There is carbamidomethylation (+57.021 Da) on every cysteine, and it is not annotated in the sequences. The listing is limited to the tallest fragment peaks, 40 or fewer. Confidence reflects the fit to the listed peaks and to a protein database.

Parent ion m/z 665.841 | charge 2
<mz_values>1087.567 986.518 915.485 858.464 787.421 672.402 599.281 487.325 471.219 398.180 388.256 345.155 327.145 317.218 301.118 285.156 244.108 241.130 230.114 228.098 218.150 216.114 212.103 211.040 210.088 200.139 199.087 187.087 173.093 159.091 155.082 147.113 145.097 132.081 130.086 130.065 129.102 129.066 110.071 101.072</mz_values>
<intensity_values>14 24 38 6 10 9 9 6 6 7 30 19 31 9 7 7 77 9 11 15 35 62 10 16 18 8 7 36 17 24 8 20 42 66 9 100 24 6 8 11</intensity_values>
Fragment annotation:
  147.113 y1 +K
  218.150 y2 +A
  317.218 y3 +V
  388.256 y4 +A
  487.325 y5 +V
  672.402 y7 +AN
  787.421 y8 +D
  858.464 y9 +A
  915.485 y10 +G
  986.518 y11 +A
  1087.567 y12 +T
  244.108 b2 +GW
  345.155 b3 +T
  129.102 y1-H2O
  130.086 y1-NH3
  200.139 y2-H2O
  327.145 b3-H2O
  398.180 b4-H2O
  216.114 a2
  101.072 int AG-CO
  129.066 int AG
  145.097 int TA-CO
  155.082 int TA-H2O
  173.093 int TA
  212.103 int TAG-H2O
  230.114 int TAG
  285.156 int ANV
  159.091 immonium W
Sequences that fit:
1. GWTAGADANVAVAK - very strong, 99%
Formula: C58H91N17O19
Calculated monoisotopic mass: 1329.6677 Da
Cleavages seen: 11 of 13
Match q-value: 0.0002
From protein: Ysc84 actin-binding domain-containing protein (H16_A0495, Q0KEC6)
Protein positions: 139-152
Protein's organism: Cupriavidus necator
Neutral mass: 1329.667 Da

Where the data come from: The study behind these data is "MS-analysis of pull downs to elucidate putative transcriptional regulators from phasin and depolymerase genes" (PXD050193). Organism: Cupriavidus necator H16. Recorded for this sample: strain: Re2058/pCB113 (derived from H16); material: promoter pull-down eluate from crude protein extract; medium: mineral salts medium with canola oil and urea; treatment: promoter DNA pull-down. Digestion of the proteins employed trypsin. Measurements were performed with Q Exactive HF as the instrument. The software merged each recognised isotope cluster into one peak at charge 1.